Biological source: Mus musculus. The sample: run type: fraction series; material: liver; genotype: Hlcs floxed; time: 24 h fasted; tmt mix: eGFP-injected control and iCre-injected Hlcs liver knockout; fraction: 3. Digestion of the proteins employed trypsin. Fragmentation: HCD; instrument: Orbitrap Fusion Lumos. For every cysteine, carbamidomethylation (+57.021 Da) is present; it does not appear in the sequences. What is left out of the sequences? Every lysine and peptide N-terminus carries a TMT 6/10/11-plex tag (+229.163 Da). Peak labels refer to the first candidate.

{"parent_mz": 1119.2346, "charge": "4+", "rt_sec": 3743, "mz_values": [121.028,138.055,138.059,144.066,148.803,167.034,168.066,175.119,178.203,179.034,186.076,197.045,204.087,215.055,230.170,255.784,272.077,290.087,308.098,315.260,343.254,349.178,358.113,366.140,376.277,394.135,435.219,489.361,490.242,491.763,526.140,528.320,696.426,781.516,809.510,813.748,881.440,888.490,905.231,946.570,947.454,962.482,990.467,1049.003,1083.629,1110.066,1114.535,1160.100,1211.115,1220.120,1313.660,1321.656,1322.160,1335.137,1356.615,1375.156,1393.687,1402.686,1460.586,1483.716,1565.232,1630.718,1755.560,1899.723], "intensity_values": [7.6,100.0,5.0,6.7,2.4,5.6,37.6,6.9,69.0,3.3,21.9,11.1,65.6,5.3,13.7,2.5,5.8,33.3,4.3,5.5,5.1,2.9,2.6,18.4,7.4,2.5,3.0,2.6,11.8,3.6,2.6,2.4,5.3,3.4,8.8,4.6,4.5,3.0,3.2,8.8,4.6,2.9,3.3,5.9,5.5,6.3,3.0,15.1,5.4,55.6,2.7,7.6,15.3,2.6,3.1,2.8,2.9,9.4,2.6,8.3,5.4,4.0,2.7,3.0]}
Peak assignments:
175.119	y(1) +R
490.242	y(3) +WE
990.467	y(8)
947.454	y(15)++
343.254	b(1) +L
696.426	b(4) +PQQ
809.510	b(5) +I
946.570	b(6) +H
1083.629	b(7) +H
315.260	a(1)
781.516	a(5)
138.055	HexNAc fragment oxonium
144.066	HexNAc fragment oxonium
168.066	HexNAc-2H2O oxonium
186.076	HexNAc-H2O oxonium
204.087	HexNAc oxonium
290.087	NeuGc-H2O oxonium
308.098	NeuGc oxonium
366.140	HexHexNAc oxonium
813.748	Y1+++
881.440	Y2+++
1220.120	Y1++
1321.656	Y2++
1402.686	Y3++
1483.716	Y4++
230.170	whole tag
1322.160	Y2++ M+1
Putative peptide: LPQQIHHYLN(HexNAc4Hex5NeuGc2)ASDWER via the M+1 peak
Confidence: 90%
PTMs: an N-glycan of composition HexNAc4Hex5NeuGc2 on N10 | Formula: C182[13C]4H287N34[15N]O91 | Share of listed intensity explained: 68% | Cleavages seen: 8 of 15 | Source protein: Apolipoprotein B-100 (Apob, E9Q414) | Neutral mass: 4472.909 Da (M+1 peak) | Order not shown by the fragments: P2-Q4, L9-D13, W14-E15